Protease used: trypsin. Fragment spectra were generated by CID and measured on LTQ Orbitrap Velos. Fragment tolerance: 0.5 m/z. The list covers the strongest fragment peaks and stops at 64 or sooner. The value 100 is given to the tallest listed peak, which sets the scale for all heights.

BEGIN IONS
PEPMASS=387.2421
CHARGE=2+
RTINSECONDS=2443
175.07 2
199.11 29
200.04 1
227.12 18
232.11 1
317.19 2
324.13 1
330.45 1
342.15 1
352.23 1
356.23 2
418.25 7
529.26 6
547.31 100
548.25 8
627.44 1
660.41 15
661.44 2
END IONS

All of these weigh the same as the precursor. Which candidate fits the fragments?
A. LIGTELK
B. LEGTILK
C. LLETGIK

Best fit: C
Matched b and y ion counts: 5 for A, 3 for B and 8 for C.

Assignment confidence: 0.95
Ion assignments: 199.11 a2; 227.12 b2; 317.19 y3; 356.23 b3; 418.25 y4; 529.26 y5-H2O; 547.31 y5; 548.25 y5 M+1; 660.41 y6; 661.44 y6 M+1